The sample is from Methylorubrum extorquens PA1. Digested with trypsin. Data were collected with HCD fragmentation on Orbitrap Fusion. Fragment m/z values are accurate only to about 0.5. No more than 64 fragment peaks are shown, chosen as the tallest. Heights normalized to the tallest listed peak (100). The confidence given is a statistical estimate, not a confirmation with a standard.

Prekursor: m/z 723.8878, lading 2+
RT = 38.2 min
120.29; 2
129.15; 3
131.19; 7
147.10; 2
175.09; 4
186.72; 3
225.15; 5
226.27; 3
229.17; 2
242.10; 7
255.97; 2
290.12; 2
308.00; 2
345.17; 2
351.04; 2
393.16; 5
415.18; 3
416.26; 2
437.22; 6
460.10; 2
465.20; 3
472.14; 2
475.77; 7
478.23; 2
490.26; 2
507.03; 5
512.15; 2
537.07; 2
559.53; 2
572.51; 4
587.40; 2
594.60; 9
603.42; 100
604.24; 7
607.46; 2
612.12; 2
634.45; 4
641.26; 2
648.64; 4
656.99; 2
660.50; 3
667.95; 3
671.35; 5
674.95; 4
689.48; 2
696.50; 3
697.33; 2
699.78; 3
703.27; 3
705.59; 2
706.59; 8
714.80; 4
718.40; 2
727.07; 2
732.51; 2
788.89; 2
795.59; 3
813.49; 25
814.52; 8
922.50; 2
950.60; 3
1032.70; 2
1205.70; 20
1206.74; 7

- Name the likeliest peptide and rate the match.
  LQPGTHPEIEIGR (prob. 0.98)

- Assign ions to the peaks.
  [(175.09, "y1 +R"), (345.17, "y3 +IG"), (587.40, "y5 +IE"), (813.49, "y7 +PE"), (950.60, "y8 +H"), (475.77, "y8^2"), (1205.70, "y11 +PGT"), (603.42, "y11^2"), (242.10, "b2 +LQ"), (634.45, "b6"), (795.59, "y7-H2O"), (594.60, "y11-H2O^2"), (225.15, "b2-NH3"), (814.52, "y7+i"), (1206.74, "y11+i")]

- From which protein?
  Maltokinase (treS, A0A1S1P8L9), residues 748 to 760.

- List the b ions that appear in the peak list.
  b2 and b6.

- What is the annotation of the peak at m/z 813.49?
  What appears at m/z 813.49 is y7, namely the last 7 residues (PEIEIGR), charge 1+.